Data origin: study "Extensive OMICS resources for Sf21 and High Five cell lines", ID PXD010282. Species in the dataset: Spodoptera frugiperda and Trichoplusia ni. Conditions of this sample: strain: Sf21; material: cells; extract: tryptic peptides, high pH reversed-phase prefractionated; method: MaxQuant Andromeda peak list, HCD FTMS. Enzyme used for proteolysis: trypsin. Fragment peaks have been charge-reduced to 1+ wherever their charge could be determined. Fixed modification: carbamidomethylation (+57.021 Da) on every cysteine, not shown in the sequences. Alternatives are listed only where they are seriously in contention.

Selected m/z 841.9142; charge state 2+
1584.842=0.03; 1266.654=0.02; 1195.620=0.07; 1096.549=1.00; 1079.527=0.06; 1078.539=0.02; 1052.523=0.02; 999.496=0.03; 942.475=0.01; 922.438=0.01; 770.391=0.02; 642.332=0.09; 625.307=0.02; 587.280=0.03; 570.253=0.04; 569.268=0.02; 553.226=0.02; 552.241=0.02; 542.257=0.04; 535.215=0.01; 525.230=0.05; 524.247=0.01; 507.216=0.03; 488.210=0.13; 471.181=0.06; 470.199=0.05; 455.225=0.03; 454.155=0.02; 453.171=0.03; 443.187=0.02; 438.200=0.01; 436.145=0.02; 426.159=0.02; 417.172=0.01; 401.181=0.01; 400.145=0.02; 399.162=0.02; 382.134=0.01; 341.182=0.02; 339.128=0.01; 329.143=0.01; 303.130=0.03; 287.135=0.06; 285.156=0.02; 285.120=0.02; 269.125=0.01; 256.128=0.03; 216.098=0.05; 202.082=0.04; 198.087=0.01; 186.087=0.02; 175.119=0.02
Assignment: SNTNAVPGTAQPNNAAR
Estimated probability: 99%
Theoretical neutral mass: 1681.8132 Da | Precursor mass error: +0.4 ppm | Cleavages seen: 10 of 16 | Precursor neutral mass: 1681.814 Da | Order not fixed by the main ion series: S1-N2, T9-A10, P12-A16
Fragment ions:
m/z 175.119: y1+
m/z 186.087: int(NA)
m/z 198.087: int(NT-H2O)
m/z 202.082: b2+
m/z 216.098: int(NT)
m/z 256.128: int(PGT)
m/z 269.125: int(TNA-H2O)
m/z 285.120: b3-H2O+
m/z 285.156: int(NAV)
m/z 287.135: int(TNA)
m/z 303.130: b3+
m/z 399.162: b4-H2O+
m/z 400.145: b4-NH3+
m/z 401.181: int(NTNA)
m/z 417.172: b4+
m/z 455.225: int(PGTAQ)
m/z 470.199: b5-H2O+
m/z 471.181: b5-NH3+
m/z 488.210: b5+
m/z 569.268: b6-H2O+
m/z 570.253: b6-NH3+
m/z 587.280: b6+
m/z 625.307: y6-NH3+
m/z 642.332: y6+
m/z 770.391: y7+
m/z 942.475: y9+
m/z 999.496: y10+
m/z 1078.539: y11-H2O+
m/z 1079.527: y11-NH3+
m/z 1096.549: y11+
m/z 1195.620: y12+
m/z 1266.654: y13+